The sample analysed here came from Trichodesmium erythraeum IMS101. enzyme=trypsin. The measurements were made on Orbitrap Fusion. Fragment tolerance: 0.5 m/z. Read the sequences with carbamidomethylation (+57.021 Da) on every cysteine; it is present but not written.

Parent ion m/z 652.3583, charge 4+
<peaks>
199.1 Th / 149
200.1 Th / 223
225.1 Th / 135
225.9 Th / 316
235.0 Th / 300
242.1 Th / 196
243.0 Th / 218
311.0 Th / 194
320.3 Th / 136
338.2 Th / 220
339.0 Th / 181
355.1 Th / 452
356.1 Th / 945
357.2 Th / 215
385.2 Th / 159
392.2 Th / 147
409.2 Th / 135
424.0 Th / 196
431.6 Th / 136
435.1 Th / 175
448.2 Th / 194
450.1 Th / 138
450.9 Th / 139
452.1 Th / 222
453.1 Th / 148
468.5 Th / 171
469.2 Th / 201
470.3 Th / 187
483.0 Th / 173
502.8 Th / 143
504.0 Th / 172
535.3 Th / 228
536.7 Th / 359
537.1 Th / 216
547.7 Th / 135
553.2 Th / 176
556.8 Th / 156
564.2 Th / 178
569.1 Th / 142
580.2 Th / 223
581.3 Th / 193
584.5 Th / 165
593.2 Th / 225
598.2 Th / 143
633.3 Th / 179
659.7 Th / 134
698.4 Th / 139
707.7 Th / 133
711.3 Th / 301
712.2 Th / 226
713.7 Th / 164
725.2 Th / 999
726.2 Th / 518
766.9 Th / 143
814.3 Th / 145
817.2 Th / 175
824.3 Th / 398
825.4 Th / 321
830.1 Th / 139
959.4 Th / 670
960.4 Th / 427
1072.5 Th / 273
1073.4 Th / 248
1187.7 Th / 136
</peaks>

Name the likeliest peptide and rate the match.
NQLIQNLLENLQLLPHPGGGFYK - firm

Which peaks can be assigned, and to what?
b2-H2O	225.1
b4²⁺	235.0
b2	243.0
b3-H2O	338.2
b3	356.1
b3 M+1	357.2
b4-NH3	452.1
b4	469.2
y10²⁺	536.7
y5-H2O	553.2
b5-NH3	580.2
y11²⁺	593.2
b6 or b12²⁺	711.3
y7	725.2
y7 M+1	726.2
b14²⁺ or b7	824.3
y9	959.4
y9 M+1	960.4
y10	1072.5